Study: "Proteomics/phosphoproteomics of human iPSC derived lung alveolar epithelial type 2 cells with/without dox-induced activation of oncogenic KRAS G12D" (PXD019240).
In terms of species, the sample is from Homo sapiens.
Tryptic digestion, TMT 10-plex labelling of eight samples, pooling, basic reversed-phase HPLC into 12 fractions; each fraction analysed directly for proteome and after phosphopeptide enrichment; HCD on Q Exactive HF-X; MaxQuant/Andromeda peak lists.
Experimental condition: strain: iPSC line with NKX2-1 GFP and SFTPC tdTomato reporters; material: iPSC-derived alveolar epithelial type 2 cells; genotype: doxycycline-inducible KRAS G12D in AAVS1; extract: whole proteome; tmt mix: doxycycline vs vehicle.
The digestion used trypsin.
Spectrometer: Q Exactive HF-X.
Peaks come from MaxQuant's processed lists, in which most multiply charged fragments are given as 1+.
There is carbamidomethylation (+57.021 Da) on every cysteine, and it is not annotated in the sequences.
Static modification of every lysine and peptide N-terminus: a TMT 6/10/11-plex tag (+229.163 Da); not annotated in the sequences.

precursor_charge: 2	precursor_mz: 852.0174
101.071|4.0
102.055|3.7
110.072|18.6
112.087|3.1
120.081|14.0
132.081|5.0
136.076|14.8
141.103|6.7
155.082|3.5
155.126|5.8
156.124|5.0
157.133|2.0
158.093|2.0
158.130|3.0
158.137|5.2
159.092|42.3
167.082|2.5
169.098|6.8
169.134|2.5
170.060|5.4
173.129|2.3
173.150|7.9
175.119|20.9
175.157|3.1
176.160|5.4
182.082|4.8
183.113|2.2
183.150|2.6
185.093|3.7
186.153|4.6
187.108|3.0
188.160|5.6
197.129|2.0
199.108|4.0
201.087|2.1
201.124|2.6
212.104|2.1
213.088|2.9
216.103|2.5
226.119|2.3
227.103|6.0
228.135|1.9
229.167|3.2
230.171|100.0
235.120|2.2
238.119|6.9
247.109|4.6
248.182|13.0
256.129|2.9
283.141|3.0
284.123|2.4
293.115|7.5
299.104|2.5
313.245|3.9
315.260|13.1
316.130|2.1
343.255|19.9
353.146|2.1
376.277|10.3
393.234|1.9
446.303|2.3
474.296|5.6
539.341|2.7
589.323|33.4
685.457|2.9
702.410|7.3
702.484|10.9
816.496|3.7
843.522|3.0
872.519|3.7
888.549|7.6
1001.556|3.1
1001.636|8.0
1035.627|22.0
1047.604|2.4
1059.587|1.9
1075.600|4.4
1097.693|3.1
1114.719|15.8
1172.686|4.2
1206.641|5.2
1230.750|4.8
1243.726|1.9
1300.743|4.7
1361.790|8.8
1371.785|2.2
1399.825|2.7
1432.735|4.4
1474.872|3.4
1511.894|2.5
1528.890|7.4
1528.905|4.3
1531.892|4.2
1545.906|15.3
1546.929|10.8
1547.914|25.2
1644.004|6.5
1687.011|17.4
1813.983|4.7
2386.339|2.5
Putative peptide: LMDLLGEGLKR
Estimated probability: 99%
Could also be: nothing close
PTMs: only the fixed ones; Chemical formula: C70[13C]8H137N17[15N]2O20S; Calculated monoisotopic mass: 1702.0217 Da; Error: -0.9 ppm; Matched intensity: 36%; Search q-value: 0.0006; Protein: Arginine--tRNA ligase, cytoplasmic (RARS1, P54136); Species: Homo sapiens
Ion assignments: 175.12 y1 | 702.48 y4 | 888.55 y6 | 1001.64 y7 | 1114.72 y8 | 343.26 b1 | 474.30 b2 | 589.32 b3 | 702.41 b4 | 872.52 b6 | 1001.56 b7 | 158.09 y1-NH3 | 685.46 y4-NH3 | 1097.69 y8-NH3 | 1511.89 b10-NH3 | 315.26 a1 | 446.30 a2 | 102.06 imm(E) | 112.09 imm(R-NH3) | 230.17 tag ion